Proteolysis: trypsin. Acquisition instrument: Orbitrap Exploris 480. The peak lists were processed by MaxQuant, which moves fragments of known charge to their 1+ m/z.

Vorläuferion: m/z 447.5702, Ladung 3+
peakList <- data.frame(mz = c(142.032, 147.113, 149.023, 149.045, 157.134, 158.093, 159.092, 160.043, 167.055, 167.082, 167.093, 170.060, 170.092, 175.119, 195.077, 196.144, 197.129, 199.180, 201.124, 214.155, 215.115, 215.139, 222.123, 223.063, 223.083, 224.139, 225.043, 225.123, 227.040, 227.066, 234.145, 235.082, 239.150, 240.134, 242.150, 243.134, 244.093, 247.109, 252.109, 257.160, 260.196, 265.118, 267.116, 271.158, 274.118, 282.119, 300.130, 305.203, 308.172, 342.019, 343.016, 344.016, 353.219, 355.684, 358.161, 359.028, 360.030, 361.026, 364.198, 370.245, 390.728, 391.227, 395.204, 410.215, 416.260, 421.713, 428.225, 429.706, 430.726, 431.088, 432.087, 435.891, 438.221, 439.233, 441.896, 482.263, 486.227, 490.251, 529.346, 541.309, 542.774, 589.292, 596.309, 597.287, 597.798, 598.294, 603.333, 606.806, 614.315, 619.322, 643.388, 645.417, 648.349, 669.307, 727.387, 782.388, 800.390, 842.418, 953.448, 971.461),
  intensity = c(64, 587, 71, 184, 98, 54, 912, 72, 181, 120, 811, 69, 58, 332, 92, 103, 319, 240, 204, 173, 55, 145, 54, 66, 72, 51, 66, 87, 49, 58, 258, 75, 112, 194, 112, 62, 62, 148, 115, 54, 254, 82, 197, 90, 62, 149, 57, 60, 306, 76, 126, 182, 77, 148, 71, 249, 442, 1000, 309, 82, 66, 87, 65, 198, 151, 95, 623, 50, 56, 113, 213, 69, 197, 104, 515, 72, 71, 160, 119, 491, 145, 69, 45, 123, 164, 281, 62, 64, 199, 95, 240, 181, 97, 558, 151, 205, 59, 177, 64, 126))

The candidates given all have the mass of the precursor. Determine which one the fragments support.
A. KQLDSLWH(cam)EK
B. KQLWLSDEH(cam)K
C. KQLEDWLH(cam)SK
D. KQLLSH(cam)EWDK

Candidate C.

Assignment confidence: 90%
Explained peaks: 159.092 is imm. W, 428.225 is y3, 147.113 is y1, 441.896 is p-17(3+), 541.309 is y4, 364.198 is y5(2+), 598.294 is y9-17(2+), 234.145 is y2, 782.388 is b6-18, 614.315 is b5, 410.215 is y3-18, 240.134 is b2-17, 842.418 is y6, 597.798 is b9(2+), 727.387 is y5, 355.684 is y5-17(2+), 542.774 is y8(2+), 971.461 is y7, 597.287 is b5-17, 239.150 is b2-18, 421.713 is y6(2+), 271.158 is y4(2+), 370.245 is b3, 353.219 is b3-17, 482.263 is b4-17, 486.227 is y7(2+), 358.161 is int. LED, 395.204 is int. LH(cam)S, 953.448 is y7-18, 606.806 is y9(2+), 800.390 is b6, 257.160 is b2, 596.309 is b5-18